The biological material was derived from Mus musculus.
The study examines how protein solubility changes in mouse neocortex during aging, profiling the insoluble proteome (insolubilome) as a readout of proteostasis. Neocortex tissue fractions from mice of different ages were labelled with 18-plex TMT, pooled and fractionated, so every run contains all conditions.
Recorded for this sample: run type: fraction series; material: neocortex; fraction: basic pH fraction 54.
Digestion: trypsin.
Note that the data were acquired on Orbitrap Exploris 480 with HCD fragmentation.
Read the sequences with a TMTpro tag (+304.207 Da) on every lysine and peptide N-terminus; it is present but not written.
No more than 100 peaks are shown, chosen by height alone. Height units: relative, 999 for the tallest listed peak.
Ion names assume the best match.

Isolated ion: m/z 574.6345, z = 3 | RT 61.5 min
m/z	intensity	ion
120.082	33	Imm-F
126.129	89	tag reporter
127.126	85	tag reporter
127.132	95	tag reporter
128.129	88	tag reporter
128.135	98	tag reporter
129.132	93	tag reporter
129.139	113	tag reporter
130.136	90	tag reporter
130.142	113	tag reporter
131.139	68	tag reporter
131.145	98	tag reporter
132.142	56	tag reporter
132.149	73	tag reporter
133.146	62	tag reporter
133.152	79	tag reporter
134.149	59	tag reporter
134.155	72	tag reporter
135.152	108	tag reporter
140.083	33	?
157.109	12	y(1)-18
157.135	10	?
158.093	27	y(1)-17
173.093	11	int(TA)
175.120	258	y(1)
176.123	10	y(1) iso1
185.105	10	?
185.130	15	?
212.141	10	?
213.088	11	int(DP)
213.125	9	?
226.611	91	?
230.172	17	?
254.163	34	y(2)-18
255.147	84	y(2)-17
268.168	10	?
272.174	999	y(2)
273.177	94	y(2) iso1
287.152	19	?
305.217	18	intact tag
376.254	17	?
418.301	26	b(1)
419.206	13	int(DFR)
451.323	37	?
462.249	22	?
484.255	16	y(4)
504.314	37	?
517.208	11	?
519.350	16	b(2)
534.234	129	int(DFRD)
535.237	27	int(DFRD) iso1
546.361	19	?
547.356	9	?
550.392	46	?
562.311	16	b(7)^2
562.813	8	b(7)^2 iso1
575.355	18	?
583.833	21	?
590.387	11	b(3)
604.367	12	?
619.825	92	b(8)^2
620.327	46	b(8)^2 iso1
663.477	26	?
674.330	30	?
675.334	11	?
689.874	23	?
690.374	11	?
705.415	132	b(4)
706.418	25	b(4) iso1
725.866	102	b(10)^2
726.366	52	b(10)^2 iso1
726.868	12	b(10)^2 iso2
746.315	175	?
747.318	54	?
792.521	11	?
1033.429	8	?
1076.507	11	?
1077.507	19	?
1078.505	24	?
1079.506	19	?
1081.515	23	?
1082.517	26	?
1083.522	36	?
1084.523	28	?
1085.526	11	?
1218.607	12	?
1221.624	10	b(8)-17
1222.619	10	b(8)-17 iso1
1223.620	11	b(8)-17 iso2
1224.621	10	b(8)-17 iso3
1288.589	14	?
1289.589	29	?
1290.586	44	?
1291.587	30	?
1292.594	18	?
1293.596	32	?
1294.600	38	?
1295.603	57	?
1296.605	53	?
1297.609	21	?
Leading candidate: LTADFRDDPDPR (0.99)
Modifications: only the fixed ones | Formula: C68[13C]7H117N19[15N]2O25 | Theoretical neutral mass: 1720.8705 Da | Mass error: +6.5 ppm | Matched intensity: 74% | Measured neutral mass: 1720.882 Da | Stretches of unproven order: F5-D7, P9-D10